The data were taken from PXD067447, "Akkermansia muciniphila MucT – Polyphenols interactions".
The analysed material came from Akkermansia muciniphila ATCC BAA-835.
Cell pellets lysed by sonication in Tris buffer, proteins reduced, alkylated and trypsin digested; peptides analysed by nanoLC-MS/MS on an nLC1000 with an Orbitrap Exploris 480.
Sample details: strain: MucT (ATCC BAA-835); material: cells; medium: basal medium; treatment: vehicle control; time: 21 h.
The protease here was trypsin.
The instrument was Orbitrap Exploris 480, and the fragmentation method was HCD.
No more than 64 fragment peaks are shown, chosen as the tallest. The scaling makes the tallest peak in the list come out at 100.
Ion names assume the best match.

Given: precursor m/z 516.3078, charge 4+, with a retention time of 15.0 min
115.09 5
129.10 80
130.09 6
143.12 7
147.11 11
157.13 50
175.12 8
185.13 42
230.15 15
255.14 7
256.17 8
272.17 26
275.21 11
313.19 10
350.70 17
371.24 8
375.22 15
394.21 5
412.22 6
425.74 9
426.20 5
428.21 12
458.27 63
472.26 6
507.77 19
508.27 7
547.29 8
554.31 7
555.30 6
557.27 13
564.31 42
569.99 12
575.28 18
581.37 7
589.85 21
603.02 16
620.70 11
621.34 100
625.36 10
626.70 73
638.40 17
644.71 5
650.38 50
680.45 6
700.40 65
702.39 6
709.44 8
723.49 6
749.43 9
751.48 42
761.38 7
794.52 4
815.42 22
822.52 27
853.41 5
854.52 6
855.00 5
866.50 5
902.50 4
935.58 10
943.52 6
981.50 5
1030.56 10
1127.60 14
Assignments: 147.11 = y1 +K, 275.21 = y2 +K, 700.40 = y6, 350.70 = y6^2+, 815.42 = y7 +D, 943.52 = y8 +K, 472.26 = y8^2+, 1030.56 = y9 +S, 1127.60 = y10 +P, 564.31 = y10^2+, 569.99 = y15^3+, 603.02 = y16^3+ +V, 626.70 = y17^3+ +A, 650.38 = y18^3+ +A, 185.13 = b2 +LA, 256.17 = b3 +A, 709.44 = b7, 822.52 = b8 +L, 129.10 = y1-18, 130.09 = y1-17, 555.30 = y10-18^2+, 157.13 = a2, 313.19 = int. PSK, 412.22 = int. KDPA, 426.20 = int. PAQE
Top hit: LAAVTRPLLPSKDPAQEKK
Assignment confidence: 0.99
Monoisotopic mass: 2061.1946 Da | Precursor error: +3.6 ppm | Cleavages seen: 13 of 18 | Source protein: Uncharacterized protein (Amuc_0464, B2UNJ0) | Position in protein: 170-188 | Measured neutral mass: 2061.202 Da